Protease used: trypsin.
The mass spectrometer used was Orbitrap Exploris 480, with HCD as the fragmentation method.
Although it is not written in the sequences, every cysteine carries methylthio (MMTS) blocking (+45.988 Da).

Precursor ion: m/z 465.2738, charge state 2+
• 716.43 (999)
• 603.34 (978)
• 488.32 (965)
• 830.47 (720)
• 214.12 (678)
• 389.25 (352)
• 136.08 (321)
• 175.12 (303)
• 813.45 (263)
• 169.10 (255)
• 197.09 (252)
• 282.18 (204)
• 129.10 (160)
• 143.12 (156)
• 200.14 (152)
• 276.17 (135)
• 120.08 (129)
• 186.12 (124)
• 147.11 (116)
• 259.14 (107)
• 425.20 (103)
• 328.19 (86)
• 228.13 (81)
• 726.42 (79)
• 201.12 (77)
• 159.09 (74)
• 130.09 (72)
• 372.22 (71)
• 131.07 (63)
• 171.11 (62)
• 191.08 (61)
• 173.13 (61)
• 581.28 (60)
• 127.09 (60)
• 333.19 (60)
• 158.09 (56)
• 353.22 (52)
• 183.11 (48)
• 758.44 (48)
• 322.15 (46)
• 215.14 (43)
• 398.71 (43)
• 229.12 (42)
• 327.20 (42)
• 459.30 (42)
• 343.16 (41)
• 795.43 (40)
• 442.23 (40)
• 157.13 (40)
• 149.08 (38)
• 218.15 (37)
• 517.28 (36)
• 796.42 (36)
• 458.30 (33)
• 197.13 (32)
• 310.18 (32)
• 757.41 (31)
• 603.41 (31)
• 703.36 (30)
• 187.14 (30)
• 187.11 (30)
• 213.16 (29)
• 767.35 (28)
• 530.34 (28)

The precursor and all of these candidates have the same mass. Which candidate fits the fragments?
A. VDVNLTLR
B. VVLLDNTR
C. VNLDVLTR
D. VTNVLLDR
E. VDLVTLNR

Chosen: C (VNLDVLTR).

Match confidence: 99%
Marked peaks: y1 (175.12), y2 (276.17), y3 (389.25), y4 (488.32), y5 (603.34), y6 (716.43), y7 (830.47), b2 (214.12), b3 (327.20), b4 (442.23), y1-17 (158.09), y2-17 (259.14), y3-17 (372.22), y7-17 (813.45), b2-17 (197.09), b3-17 (310.18), b4-17 (425.20), a2 (186.12), int(LT-28) (187.14), int(LT-18) (197.13), int(NL-28) (200.14), int(LD-28) (201.12), int(VL) (213.16), int(LT) (215.14), int(NL) (228.13), int(LD) (229.12), int(LDV) (328.19), int(NLD) (343.16)